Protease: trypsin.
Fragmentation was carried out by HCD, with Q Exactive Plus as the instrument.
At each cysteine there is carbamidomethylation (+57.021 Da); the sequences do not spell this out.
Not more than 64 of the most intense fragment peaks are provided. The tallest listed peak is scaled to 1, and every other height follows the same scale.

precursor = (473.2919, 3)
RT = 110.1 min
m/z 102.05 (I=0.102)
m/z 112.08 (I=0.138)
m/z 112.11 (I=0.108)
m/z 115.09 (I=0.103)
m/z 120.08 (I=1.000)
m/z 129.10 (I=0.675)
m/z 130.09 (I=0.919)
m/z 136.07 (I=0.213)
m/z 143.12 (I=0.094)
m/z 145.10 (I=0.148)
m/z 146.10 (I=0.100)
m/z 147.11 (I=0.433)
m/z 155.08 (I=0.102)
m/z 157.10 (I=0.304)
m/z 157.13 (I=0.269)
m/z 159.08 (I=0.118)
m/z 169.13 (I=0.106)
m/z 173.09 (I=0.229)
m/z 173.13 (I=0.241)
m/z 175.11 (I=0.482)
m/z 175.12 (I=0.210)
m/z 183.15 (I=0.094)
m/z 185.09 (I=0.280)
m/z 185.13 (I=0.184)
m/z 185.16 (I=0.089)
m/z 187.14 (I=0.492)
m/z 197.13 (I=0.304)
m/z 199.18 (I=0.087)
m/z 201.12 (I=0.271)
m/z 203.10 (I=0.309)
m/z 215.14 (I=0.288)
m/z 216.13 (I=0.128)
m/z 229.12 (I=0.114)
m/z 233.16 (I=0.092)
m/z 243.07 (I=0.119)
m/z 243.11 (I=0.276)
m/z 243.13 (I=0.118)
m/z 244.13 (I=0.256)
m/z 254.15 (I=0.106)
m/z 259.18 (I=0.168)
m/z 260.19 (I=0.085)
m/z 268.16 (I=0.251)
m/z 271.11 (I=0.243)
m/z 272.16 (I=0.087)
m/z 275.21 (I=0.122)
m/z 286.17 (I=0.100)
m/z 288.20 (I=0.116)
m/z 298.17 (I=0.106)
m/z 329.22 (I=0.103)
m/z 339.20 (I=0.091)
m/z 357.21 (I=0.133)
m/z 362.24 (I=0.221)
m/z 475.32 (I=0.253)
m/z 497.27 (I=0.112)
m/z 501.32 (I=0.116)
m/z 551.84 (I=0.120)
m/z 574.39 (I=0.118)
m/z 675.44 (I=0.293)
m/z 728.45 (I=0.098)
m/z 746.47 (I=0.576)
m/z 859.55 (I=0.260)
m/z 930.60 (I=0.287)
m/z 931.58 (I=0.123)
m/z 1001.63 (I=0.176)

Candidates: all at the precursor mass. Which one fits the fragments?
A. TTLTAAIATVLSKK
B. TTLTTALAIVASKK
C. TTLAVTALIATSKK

TTLTAAIATVLSKK, listed as A. Count of matched b and y ions: 13 for A, 7 for B and 5 for C.

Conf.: almost certain, 99%
Identified fragments: 129.10 y1-18, 130.09 y1-17, 147.11 y1, 175.11 a2, 185.09 b2-18, 203.10 b2, 244.13 internal TAA, 254.15 internal ATV-18, 268.16 internal LTA-18, 272.16 internal ATV, 275.21 y2, 286.17 internal LTA, 298.17 b3-18, 329.22 y6-18(2+), 357.21 internal LTAA, 362.24 y3, 475.32 y4, 501.32 y10(2+), 551.84 y11(2+), 574.39 y5, 675.44 y6, 746.47 y7, 859.55 y8, 930.60 y9, 1001.63 y10